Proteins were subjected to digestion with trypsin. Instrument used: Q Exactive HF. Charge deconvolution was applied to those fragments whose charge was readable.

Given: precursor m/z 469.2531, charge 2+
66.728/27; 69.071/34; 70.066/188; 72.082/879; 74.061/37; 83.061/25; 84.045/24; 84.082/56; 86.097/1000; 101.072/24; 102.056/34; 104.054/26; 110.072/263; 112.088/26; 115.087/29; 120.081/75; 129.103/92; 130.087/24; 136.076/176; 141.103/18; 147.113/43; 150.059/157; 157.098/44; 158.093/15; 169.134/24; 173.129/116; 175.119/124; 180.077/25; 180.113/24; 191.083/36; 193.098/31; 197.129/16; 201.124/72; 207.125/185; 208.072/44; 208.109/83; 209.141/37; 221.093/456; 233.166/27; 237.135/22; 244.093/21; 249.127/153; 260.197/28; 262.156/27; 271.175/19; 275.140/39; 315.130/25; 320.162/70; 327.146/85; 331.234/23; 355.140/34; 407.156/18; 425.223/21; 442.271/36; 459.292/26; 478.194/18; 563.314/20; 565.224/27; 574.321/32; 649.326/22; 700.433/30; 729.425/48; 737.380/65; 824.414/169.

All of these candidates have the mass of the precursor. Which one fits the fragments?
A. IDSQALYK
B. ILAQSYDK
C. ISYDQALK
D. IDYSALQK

Chosen: C (ISYDQALK).

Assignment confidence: 99%
Matched peaks:
- immonium Q-NH3, 84.045
- immonium K-NH3, 84.082
- immonium L/I, 86.097
- immonium Q, 101.072
- y1-H2O, 129.103
- y1-NH3, 130.087
- immonium Y, 136.076
- y1, 147.113
- a2, 173.129
- b2, 201.124
- y2, 260.197
- int. DQA, 315.130
- y3, 331.234
- int. YDQ, 407.156
- y4-NH3, 442.271
- y4, 459.292
- int. YDQA, 478.194
- y5, 574.321
- y6, 737.380
- y7, 824.414